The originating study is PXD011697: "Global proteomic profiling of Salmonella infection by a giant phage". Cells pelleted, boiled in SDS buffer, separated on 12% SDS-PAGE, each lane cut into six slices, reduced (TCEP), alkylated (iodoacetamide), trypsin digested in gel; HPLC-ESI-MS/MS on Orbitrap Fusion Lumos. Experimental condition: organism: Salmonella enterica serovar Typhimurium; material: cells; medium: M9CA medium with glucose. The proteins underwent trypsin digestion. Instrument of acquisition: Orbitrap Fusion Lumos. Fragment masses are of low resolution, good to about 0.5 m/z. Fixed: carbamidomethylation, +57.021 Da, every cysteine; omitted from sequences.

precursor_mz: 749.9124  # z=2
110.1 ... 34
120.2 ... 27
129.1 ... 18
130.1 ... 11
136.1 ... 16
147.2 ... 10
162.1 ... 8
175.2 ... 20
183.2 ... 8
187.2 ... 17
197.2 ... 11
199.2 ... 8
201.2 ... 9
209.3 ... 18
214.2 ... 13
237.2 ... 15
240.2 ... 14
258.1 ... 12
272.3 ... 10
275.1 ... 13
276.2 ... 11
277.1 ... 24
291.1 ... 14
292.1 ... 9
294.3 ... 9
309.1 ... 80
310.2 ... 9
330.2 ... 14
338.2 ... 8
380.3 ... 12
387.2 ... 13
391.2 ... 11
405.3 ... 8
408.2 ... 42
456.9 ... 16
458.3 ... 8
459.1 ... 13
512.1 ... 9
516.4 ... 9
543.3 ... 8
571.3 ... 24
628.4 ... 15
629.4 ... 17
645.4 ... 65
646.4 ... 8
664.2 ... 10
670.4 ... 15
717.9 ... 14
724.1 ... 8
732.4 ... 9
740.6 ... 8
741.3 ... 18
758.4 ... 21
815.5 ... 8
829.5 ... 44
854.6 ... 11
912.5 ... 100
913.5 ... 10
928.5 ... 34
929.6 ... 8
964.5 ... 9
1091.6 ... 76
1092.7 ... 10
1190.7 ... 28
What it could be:
1. NGHVYVALPPLYR: 0.99
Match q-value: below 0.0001 | Residues whose order the peaks leave open: N1-H3, P9-L11
Assignments: {"110.1": "immonium H", "136.1": "immonium Y", "175.2": "y1", "291.1": "b3-H2O", "309.1": "b3", "338.2": "y2", "391.2": "b4-NH3", "408.2": "b4", "543.3": "a5", "571.3": "b5", "628.4": "y5-NH3", "645.4": "y5", "646.4": "y5 M+1", "670.4": "b6", "741.3": "b7", "758.4": "y6", "829.5": "y7", "854.6": "b8", "928.5": "y8", "929.6": "y8 M+1", "1091.6": "y9", "1092.7": "y9 M+1", "1190.7": "y10"}